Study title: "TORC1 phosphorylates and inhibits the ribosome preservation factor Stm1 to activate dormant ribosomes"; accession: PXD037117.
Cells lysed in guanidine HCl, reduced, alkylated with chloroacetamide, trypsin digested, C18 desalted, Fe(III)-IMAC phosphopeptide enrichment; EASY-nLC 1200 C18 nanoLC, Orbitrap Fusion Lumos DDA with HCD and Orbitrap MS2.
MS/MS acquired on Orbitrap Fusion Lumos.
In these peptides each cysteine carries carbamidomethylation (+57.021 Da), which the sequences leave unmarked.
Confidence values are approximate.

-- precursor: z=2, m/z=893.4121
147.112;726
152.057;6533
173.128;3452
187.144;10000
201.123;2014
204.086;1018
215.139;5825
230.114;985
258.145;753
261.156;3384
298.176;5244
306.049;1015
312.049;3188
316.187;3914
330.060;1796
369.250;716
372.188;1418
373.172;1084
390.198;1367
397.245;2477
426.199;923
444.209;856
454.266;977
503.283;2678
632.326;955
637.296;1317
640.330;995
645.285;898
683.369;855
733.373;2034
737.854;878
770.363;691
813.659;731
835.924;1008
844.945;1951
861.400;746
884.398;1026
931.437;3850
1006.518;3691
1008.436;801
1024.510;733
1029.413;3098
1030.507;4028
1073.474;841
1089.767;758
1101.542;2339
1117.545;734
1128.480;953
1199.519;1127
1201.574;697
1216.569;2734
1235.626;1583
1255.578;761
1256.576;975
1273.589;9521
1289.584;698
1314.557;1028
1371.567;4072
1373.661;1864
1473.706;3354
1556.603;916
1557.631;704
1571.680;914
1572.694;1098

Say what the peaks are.
mz,ion
147.112,y1
261.156,y2
390.198,y3
503.283,y4
632.326,y5
733.373,y6
1029.413,y8
1128.480,y9
1199.519,y10
1314.557,y11
1371.567,y12
1571.680,y14
215.139,b2
316.187,b3
372.188,y3-H2O
373.172,y3-NH3
931.437,y8-H3PO4
1030.507,y9-H3PO4
1101.542,y10-H3PO4
1216.569,y11-H3PO4
1273.589,y12-H3PO4
637.296,y12-H3PO4^2
1473.706,y14-H3PO4
298.176,b3-H2O
397.245,b4-H2O
454.266,b5-H2O
640.330,b7-H2O
187.144,a2
884.398,precursor-H2O^2
173.128,internal-TV-CO
201.123,internal-TV
258.145,internal-TVG
1572.694,y14 isotope

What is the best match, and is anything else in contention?
TITVGDAVS[Phospho]ETELENK [98%]

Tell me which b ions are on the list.
b2 and b3.

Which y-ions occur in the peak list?
y1, y2, y3, y4, y5, y6, y8, y9, y10, y11, y12 and y14.

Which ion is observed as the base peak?
What appears at m/z 187.144 is a2, namely the first 2 residues (TI), charge 1+, minus CO.